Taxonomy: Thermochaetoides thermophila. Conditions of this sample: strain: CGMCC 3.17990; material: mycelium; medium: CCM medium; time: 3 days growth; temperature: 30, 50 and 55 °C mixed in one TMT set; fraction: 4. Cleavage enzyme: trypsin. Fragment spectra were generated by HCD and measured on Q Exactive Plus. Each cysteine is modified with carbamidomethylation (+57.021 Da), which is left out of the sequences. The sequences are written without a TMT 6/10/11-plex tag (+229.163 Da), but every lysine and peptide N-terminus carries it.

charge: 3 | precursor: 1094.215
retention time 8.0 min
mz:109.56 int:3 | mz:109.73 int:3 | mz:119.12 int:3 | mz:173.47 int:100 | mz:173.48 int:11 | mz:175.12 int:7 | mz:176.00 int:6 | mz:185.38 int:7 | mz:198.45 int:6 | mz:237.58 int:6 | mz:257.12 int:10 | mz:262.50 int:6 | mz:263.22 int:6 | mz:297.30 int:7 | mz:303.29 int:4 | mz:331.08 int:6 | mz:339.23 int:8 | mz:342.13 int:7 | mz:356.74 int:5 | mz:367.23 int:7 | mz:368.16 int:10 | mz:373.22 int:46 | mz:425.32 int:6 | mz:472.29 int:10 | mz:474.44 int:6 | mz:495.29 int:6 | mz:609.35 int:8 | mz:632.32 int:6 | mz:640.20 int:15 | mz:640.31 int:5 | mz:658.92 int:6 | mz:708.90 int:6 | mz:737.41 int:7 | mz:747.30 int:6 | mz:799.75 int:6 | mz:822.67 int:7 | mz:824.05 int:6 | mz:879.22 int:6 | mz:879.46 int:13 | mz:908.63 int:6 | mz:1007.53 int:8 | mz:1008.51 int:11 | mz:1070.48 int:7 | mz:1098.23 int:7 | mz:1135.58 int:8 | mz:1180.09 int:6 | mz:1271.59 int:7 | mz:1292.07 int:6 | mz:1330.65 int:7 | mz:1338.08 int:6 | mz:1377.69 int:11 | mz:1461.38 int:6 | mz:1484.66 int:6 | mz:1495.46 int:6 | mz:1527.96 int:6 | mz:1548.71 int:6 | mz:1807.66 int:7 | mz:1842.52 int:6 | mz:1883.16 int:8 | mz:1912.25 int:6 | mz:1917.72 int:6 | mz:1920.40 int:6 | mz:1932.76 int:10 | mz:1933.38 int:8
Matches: {"HQQQQQQQQQQQQQQQQQQHVPTR": 0.99}
Mods: only the fixed ones
Molecular formula: C130[13C]4H215N50[15N]O46
Theoretical neutral mass: 3279.6157 Da
Matched intensity: 25%
Bonds covered: 12 of 23
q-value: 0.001
Organism: Chaetomium thermophilum
Measured neutral mass: 3279.623 Da
Peak assignments: 175.12 y1, 339.23 a1, 367.23 b1, 373.22 y3, 472.29 y4, 495.29 b2, 609.35 y5, 632.32 b8^2, 737.41 y6, 879.46 b5, 1007.53 b6, 1135.58 b7, 1377.69 y11